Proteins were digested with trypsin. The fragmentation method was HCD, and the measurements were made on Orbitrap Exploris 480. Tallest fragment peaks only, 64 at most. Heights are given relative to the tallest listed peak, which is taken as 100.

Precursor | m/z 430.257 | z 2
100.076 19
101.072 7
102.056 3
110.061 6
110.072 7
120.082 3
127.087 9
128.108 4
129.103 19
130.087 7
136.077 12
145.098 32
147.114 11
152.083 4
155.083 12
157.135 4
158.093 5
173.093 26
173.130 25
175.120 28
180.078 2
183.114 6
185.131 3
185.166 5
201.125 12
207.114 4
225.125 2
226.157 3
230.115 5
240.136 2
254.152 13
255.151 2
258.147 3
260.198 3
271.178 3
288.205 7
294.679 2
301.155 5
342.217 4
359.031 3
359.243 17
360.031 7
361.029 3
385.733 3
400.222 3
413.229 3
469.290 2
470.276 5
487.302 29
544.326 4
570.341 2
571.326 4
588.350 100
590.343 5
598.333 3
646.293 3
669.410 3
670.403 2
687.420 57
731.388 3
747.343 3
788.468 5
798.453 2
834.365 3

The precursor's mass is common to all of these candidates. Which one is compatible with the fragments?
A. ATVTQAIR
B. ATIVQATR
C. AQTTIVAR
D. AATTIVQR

ATVTQAIR, listed as A.

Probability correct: 99%
Annotated peaks:
  175.120 y1+
  288.205 y2+
  359.243 y3+
  487.302 y4+
  588.350 y5+
  294.679 y5++
  687.420 y6+
  788.468 y7+
  173.093 b2+
  158.093 y1-NH3+
  271.178 y2-NH3+
  342.217 y3-NH3+
  469.290 y4-H2O+
  470.276 y4-NH3+
  570.341 y5-H2O+
  571.326 y5-NH3+
  669.410 y6-H2O+
  385.733 y7-H2O++
  155.083 b2-H2O+
  254.152 b3-H2O+
  145.098 a2+
  157.135 AI-CO internal
  173.130 TV-CO internal
  183.114 TV-H2O internal
  185.131 AI internal
  201.125 TV internal
  230.115 TQ internal
  301.155 TQA internal
  400.222 VTQA internal
  101.072 imm(Q)